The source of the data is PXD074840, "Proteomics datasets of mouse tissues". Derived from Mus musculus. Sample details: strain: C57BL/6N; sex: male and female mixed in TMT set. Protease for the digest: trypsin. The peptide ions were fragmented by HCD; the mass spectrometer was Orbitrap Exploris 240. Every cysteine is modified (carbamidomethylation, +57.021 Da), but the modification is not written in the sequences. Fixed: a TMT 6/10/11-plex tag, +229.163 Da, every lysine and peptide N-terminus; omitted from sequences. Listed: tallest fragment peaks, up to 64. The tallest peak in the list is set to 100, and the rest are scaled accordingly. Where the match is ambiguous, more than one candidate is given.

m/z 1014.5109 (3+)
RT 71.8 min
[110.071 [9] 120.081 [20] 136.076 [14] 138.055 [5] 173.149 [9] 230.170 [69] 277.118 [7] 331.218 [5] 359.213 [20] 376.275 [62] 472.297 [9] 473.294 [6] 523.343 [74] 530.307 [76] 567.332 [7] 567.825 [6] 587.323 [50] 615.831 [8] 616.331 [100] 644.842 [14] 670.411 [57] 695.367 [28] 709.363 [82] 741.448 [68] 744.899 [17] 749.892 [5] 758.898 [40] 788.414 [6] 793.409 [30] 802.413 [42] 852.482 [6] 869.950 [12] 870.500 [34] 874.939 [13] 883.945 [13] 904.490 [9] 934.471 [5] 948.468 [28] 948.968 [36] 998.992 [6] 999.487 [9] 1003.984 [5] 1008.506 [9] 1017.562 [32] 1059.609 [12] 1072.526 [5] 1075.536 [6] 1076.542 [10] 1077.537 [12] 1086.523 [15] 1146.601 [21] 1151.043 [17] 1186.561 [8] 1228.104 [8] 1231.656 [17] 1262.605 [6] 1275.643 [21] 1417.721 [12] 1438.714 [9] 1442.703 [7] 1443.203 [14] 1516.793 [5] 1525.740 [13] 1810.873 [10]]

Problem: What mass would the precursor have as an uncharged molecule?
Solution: 3040.511 Da. Working: subtract the proton mass 1.00728 from the m/z, then multiply by 3.

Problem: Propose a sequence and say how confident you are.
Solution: ELDKN[Deamidated]GDGEVSYEEFEAFFK [very high, 99%]

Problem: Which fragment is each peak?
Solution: b(7)(2+) = 616.331 | b(9)(2+) = 709.363 | b(5)(2+) = 530.307 | y(2) = 523.343 | cleaved tag = 230.170 | y(4) = 741.448 | y(1) = 376.275 | y(3) = 670.411 | b(3) = 587.323 | b(11)(2+) = 802.413 | b(10)(2+) = 758.898 | b(13)(2+)+i = 948.968 | y(5) = 870.500 | y(6) = 1017.562 | b(11)-H2O(2+) = 793.409 | b(13)(2+) = 948.468 | y(7) = 1146.601 | y(8) = 1275.643 | immonium F = 120.081 | b(1) = 359.213 | b(16)(2+) = 1151.043 | b(7) = 1231.656 | b(15)(2+) = 1086.523 | immonium Y = 136.076 | b(8)(2+) = 644.842 | y(10) = 1525.740 | b(12)(2+) = 883.945 | b(12)-H2O(2+) = 874.939 | b(5) = 1059.609 | b(9) = 1417.721 | y(13) = 1810.873 | precursor-H2O(3+) = 1008.506 | b(2) = 472.297 | y(9) = 1438.714 | b(17)(2+) = 1186.561 | y(17)(2+) = 1228.104 | int EF = 277.118 | y(5)-H2O = 852.482 | int DK = 473.294 | b(14)-H2O(2+) = 1003.984 | b(10)-H2O(2+) = 749.892 | a(1) = 331.218 | b(10) = 1516.793